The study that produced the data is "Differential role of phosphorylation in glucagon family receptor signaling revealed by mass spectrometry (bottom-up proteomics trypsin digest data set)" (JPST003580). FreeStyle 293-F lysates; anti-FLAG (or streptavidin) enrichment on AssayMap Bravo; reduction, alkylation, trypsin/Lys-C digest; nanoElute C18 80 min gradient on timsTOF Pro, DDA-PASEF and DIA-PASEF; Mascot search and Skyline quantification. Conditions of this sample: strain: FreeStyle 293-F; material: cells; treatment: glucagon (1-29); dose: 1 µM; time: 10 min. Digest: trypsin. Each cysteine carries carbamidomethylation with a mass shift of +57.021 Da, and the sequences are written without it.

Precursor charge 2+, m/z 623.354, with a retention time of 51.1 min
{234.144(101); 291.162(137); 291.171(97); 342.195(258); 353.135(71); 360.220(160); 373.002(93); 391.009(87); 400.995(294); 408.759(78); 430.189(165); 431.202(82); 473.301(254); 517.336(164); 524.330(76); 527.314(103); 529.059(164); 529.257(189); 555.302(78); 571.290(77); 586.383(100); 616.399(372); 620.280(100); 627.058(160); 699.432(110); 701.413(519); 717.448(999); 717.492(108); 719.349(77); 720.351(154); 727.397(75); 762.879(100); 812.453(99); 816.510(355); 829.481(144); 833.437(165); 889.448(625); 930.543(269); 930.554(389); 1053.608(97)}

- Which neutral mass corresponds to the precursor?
  Multiplying (m/z − 1.00728) by 2 gives a neutral mass of 1244.693 Da.

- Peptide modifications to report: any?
  None to report.

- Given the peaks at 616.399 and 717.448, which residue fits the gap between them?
  The gap equals 101.049 and corresponds to threonine (T), which has a residue mass of 101.048.

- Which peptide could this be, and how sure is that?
  SDINVTVLIGSK
Confidence in the match: 0.99

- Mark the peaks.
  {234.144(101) y2; 291.162(137) y3; 291.171(97) ?; 342.195(258) ?; 353.135(71) ?; 360.220(160) ?; 373.002(93) ?; 391.009(87) ?; 400.995(294) ?; 408.759(78) y8^2; 430.189(165) b4; 431.202(82) ?; 473.301(254) ?; 517.336(164) y5; 524.330(76) ?; 527.314(103) ?; 529.059(164) ?; 529.257(189) b5; 555.302(78) ?; 571.290(77) ?; 586.383(100) ?; 616.399(372) y6; 620.280(100) ?; 627.058(160) ?; 699.432(110) y7-18; 701.413(519) ?; 717.448(999) y7; 717.492(108) ?; 719.349(77) ?; 720.351(154) ?; 727.397(75) ?; 762.879(100) ?; 812.453(99) ?; 816.510(355) y8; 829.481(144) ?; 833.437(165) ?; 889.448(625) ?; 930.543(269) ?; 930.554(389) y9; 1053.608(97) ?}

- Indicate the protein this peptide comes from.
  RAD50-interacting protein 1 (RINT1, Q6NUQ1), residues 30 to 41.

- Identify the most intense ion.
  The peak at m/z 717.448 comes from y7, that is, the last 7 residues (TVLIGSK), charge 1+.